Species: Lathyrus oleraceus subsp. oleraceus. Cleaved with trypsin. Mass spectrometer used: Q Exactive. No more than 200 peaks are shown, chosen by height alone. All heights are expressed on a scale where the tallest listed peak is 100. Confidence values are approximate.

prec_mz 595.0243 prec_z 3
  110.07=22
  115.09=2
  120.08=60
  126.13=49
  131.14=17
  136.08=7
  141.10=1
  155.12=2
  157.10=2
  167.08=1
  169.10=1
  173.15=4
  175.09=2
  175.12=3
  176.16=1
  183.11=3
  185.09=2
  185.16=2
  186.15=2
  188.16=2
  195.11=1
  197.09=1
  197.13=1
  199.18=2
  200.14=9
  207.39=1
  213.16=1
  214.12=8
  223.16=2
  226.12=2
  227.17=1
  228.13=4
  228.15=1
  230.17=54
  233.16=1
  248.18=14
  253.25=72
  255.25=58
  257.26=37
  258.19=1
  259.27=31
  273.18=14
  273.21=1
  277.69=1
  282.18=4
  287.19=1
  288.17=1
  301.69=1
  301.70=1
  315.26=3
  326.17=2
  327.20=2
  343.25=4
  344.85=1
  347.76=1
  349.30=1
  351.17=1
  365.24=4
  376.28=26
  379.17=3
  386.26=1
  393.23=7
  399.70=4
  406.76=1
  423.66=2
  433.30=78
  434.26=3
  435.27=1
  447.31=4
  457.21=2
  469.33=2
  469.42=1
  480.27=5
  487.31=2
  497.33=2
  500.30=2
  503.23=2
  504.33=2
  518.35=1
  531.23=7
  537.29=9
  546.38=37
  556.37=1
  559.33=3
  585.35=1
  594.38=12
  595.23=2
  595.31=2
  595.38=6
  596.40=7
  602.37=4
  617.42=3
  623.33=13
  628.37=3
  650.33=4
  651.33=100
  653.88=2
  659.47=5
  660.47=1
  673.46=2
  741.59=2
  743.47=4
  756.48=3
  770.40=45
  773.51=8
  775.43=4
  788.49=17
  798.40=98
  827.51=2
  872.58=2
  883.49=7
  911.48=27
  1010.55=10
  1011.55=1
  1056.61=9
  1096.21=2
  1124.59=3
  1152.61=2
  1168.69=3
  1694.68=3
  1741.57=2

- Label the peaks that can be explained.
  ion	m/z
b4	651.33
b5	798.40
y2	433.30
F immonium	120.08
intact tag	230.17
reporter ion	126.13
a5	770.40
y3	546.38
b6	911.48
y1	376.28
reporter ion	131.14
a4	623.33
b7	1010.55
b3	537.29
internal NL-CO	200.14
y5	773.51
internal VN	214.12
a6	883.49
Y immonium	136.08
b1	393.23
y4	659.47
b2	480.27
a1	365.24
internal NL	228.13
b8	1124.59
y5-NH3	756.48
internal IVN	327.20
y6	872.58
internal IV-CO	185.16
internal LL-CO	199.18
b7 isotope	1011.55
internal IV	213.16
internal LL	227.17
y10^3	435.27
y4 isotope	660.47

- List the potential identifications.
  (+229.16)-YSGNFIVNLLGK(+229.16) (confident)